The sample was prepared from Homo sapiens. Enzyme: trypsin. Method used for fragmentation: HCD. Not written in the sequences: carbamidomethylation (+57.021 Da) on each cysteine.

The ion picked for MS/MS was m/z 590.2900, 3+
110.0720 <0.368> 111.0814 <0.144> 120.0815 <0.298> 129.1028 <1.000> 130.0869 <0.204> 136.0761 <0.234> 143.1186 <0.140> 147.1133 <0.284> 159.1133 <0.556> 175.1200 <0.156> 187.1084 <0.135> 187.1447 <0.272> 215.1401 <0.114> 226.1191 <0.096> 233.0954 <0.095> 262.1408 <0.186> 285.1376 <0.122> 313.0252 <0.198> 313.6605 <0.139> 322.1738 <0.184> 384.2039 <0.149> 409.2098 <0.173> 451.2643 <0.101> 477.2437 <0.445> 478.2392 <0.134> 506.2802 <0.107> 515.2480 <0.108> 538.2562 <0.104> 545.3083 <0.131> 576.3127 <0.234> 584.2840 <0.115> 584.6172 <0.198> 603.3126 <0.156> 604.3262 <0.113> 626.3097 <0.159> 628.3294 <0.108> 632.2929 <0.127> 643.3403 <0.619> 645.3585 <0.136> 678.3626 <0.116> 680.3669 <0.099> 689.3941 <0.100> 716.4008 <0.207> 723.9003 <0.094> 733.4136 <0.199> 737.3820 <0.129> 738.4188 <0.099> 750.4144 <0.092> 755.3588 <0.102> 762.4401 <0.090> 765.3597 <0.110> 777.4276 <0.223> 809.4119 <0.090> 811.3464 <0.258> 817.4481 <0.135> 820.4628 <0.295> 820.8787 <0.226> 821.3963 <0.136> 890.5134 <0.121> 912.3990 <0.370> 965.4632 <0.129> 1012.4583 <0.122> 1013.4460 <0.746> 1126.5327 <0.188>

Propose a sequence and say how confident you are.
KMVFHITTGSQ(deam)EFDK [99%]

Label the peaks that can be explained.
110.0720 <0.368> [Imm-H] 111.0814 <0.144> [none] 120.0815 <0.298> [Imm-F] 129.1028 <1.000> [y(1)-H2O] 130.0869 <0.204> [y(1)-NH3] 136.0761 <0.234> [none] 143.1186 <0.140> [none] 147.1133 <0.284> [y(1)] 159.1133 <0.556> [none] 175.1200 <0.156> [none] 187.1084 <0.135> [none] 187.1447 <0.272> [internal IT-CO] 215.1401 <0.114> [internal IT] 226.1191 <0.096> [none] 233.0954 <0.095> [none] 262.1408 <0.186> [y(2)] 285.1376 <0.122> [internal FH] 313.0252 <0.198> [none] 313.6605 <0.139> [b(5)-NH3^2+] 322.1738 <0.184> [b(5)^2+] 384.2039 <0.149> [internal VFH] 409.2098 <0.173> [y(3)] 451.2643 <0.101> [none] 477.2437 <0.445> [none] 478.2392 <0.134> [none] 506.2802 <0.107> [b(4)] 515.2480 <0.108> [internal MVFH] 538.2562 <0.104> [y(4)] 545.3083 <0.131> [none] 576.3127 <0.234> [none] 584.2840 <0.115> [precursor-H2O^3+] 584.6172 <0.198> [precursor-NH3^3+] 603.3126 <0.156> [none] 604.3262 <0.113> [none] 626.3097 <0.159> [b(5)-NH3] 628.3294 <0.108> [none] 632.2929 <0.127> [y(11)^2+] 643.3403 <0.619> [b(5)] 645.3585 <0.136> [none] 678.3626 <0.116> [none] 680.3669 <0.099> [none] 689.3941 <0.100> [none] 716.4008 <0.207> [none] 723.9003 <0.094> [none] 733.4136 <0.199> [none] 737.3820 <0.129> [none] 738.4188 <0.099> [b(6)-H2O] 750.4144 <0.092> [none] 755.3588 <0.102> [y(13)^2+] 762.4401 <0.090> [none] 765.3597 <0.110> [none] 777.4276 <0.223> [none] 809.4119 <0.090> [none] 811.3464 <0.258> [y(7)] 817.4481 <0.135> [none] 820.4628 <0.295> [none] 820.8787 <0.226> [y(14)^2+] 821.3963 <0.136> [none] 890.5134 <0.121> [none] 912.3990 <0.370> [y(8)] 965.4632 <0.129> [none] 1012.4583 <0.122> [none] 1013.4460 <0.746> [y(9)] 1126.5327 <0.188> [y(10)]

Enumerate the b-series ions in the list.
b4 and b5.

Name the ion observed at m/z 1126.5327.
m/z 1126.5327: y(10), the last 10 residues (ITTGSQEFDK), charge 1+.